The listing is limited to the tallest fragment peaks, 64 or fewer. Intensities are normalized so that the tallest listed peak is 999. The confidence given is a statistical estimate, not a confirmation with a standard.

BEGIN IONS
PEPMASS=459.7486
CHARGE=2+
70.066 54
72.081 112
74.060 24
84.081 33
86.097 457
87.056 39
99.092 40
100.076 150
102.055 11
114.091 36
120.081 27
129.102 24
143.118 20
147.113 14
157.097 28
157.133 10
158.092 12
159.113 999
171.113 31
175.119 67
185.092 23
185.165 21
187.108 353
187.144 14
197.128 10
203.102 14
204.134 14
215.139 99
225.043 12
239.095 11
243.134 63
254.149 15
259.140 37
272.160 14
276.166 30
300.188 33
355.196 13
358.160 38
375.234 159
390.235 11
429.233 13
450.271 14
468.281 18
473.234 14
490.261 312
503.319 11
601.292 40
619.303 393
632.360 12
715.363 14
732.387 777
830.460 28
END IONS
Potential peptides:
1. SVLEDVTR (confidence 99%)
Theoretical neutral mass: 917.4818 Da
Intensity explained: 84%
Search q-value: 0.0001
Order not fixed by the main ion series: S1-V2
Ions assigned:
72.08  imm. V
74.06  imm. T
86.10  imm. L/I
102.06  imm. E
158.09  y1-NH3+
159.11  a2+
175.12  y1+
187.11  b2+
215.14  int(LE-CO)
243.13  int(LE)
259.14  y2-NH3+
276.17  y2+
300.19  b3+
358.16  int(LED)
375.23  y3+
429.23  b4+
473.23  y4-NH3+
490.26  y4+
601.29  y5-H2O+
619.30  y5+
715.36  y6-NH3+
732.39  y6+

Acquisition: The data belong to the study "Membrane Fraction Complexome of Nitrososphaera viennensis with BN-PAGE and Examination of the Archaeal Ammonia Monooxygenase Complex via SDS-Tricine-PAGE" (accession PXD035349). Organism of origin: Nitrososphaera viennensis EN76. The study characterises the membrane protein complexes of the ammonia-oxidizing archaeon Nitrososphaera viennensis to determine the subunit composition of the ammonia monooxygenase (AMO) complex. Membrane proteins from bioreactor-grown cells were separated by blue native PAGE, and gel bands were analysed by proteomics. The main AMO band was further resolved by SDS-Tricine-PAGE, and an AmoC band was digested with trypsin, chymotrypsin or GluC to distinguish AmoC homologs. Sample conditions: strain: EN76; material: membrane fraction; medium: freshwater medium with ammonium chloride and pyruvate; setting: continuous bioreactor culture; extract: n-dodecyl-beta-D-maltoside solubilised membrane proteins, gel bands. The digest was prepared with trypsin. MS instrument: Q Exactive HF. Where isotope peaks gave a fragment's charge, it was converted to its singly charged m/z.